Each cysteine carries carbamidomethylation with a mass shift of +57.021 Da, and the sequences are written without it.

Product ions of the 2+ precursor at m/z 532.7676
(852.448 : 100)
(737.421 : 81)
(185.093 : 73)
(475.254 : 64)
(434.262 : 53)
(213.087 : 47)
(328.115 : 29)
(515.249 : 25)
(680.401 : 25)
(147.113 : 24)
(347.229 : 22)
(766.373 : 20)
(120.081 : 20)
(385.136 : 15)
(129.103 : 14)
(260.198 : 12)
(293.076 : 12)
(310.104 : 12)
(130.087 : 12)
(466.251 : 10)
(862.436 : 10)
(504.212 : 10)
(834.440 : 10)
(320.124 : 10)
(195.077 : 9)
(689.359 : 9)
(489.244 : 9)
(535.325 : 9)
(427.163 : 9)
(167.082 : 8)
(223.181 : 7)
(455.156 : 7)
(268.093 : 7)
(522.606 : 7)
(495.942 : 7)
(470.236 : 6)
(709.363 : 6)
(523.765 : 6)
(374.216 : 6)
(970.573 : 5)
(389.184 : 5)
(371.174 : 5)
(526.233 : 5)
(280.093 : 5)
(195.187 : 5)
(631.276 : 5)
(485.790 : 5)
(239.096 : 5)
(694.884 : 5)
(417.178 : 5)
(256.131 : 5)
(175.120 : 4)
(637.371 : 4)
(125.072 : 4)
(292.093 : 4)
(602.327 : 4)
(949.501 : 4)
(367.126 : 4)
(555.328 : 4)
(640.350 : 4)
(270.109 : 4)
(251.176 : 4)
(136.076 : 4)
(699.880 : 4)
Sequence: N(deam)PDGFVSSLK [almost certain, 99%]
PTMs: deamidation on N1 | Formula: C47H73N11O17 | Calculated mass: 1063.5186 Da | Mass error: +1.9 ppm | Share of listed intensity explained: 72% | From protein: Decapping and exoribonuclease protein (DXO, O77932) | Neutral mass: 1063.521 Da
Fragment matches: y1 +K (147.113), y2 +L (260.198), y3 +S (347.229), y4 +S (434.262), y6 +FV (680.401), y7 +G (737.421), y8 +D (852.448), y9 +P (949.501), y9^2 (475.254), b2 +N(deam)P (213.087), b3 +D (328.115), b4 +G (385.136), b6 +FV (631.276), y1-H2O (129.103), y1-NH3 (130.087), y8-H2O (834.440), y9-H2O^2 (466.251), b2-H2O (195.077), b3-H2O (310.104), b4-H2O (367.126), a2 (185.093), prec-H2O^2 (523.765), int. PDG (270.109), int. DGF (320.124), int. PDGF (417.178), immonium F (120.081)

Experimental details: The sample was prepared from Homo sapiens. Digestion: trypsin. The fragmentation method was HCD.